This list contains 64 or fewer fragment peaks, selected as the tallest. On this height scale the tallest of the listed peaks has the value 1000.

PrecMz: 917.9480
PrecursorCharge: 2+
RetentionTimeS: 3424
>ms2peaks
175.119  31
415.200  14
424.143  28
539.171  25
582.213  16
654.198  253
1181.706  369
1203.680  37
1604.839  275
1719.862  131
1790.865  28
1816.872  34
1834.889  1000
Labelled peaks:
175.119: y1+ +R
1181.706: y12+
1604.839: y17+
1719.862: y18+ +D
654.198: b7+
1834.889: parent+
Best match: DDGATGDPVQVTGLALGAR and a sodium ion in place of a proton (+21.982 Da), position not fixed by the fragments, low

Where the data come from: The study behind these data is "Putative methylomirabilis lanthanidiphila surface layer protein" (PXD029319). The origin of the sample is Candidatus Methylomirabilis lanthanidiphila. Sample details: material: enriched S-layer patches from bioreactor enrichment culture; medium: nitrite mineral medium with methane; extract: S-layer enrichment (SDS boiling, ultracentrifugation). Protein digestion was performed with trypsin. Instrument = Q Exactive.